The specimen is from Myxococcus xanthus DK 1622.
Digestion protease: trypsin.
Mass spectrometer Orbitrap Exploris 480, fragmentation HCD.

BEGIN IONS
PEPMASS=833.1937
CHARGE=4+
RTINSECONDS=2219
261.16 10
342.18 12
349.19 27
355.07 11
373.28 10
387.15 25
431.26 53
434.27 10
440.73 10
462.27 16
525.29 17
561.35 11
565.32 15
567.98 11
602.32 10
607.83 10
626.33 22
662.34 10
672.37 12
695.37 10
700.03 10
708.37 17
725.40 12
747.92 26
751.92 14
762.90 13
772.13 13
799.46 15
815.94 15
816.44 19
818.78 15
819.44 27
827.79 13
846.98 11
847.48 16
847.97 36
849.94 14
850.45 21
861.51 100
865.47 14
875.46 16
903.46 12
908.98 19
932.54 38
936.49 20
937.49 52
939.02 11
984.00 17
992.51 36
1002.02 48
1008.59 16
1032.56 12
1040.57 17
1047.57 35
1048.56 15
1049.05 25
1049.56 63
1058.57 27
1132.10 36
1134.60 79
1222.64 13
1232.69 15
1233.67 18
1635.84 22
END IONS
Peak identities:
861.51: y7
1134.60: y10
431.26: y7++
932.54: y8
847.97: y16++
992.51: b20++
1047.57: y9
349.19: internal PPPG
1049.05: b21++
387.15: b4-H2O
1635.84: b16
1233.67: y11
984.00: b20-NH3++
462.27: internal PPPGL
799.46: y15++
1222.64: b12
602.32: internal PLYDL
373.28: y3
First choice: TDSTPVDAPKPLPTQSPPPGLVSDAPLYDLLK
Confidence: highly likely
Formula: C151H241N35O49; Monoisotopic mass: 3328.7442 Da; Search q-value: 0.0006; Organism: Myxococcus xanthus